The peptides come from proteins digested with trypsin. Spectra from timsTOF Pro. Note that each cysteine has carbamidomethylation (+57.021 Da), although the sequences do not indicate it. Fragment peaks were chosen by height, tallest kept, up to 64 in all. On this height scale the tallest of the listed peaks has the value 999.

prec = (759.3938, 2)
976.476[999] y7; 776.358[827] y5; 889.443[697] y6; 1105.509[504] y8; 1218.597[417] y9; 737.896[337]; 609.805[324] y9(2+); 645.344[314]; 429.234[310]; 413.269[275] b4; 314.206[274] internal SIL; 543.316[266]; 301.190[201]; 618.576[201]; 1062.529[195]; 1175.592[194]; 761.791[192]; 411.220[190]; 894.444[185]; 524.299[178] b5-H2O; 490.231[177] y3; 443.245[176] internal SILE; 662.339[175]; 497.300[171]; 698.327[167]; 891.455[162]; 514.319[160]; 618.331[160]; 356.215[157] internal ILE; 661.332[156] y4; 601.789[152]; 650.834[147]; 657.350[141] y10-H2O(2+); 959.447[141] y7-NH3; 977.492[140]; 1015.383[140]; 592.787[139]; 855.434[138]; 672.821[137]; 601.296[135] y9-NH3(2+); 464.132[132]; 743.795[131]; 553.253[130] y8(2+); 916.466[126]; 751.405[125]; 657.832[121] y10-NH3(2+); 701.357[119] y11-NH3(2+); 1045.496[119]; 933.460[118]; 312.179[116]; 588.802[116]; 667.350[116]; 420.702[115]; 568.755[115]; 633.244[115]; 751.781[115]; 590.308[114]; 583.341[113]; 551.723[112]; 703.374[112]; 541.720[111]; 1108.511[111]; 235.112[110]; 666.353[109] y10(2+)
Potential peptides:
  VSILESLDK[Carbamyl]WER (85%)
Calculated mass: 1516.7886 Da
Mass error: -10.2 ppm
Bonds covered: 8 of 11
Measured neutral mass: 1516.773 Da